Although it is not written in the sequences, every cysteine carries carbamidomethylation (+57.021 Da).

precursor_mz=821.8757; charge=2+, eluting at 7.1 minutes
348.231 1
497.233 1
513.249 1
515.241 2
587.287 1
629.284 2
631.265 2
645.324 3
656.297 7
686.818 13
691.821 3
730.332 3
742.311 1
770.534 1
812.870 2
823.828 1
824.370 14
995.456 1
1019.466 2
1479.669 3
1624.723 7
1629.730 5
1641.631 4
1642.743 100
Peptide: YPAPGTSPSHNEGNSK, very likely
Modified residues: none | Theoretical neutral mass: 1641.7383 Da | Error: -0.9 ppm | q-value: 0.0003 | Measured neutral mass: 1641.737 Da | Order taken from the database: P4-T6, S7-H10, N11-K16
Identified fragments:
587.287 b6
631.265 y6-NH3
656.297 y13++
691.821 y14++
812.870 parent-H2O++
995.456 b10
1479.669 y15
1642.743 parent

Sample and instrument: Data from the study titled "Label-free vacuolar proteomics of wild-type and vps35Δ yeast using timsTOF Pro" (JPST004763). Taxonomy: Saccharomyces cerevisiae. Experimental condition: strain: BY4741; material: isolated vacuoles; genotype: vps35 deletion; time: stationary phase. Peptides were generated by digestion with trypsin. Note that the instrument was timsTOF Pro.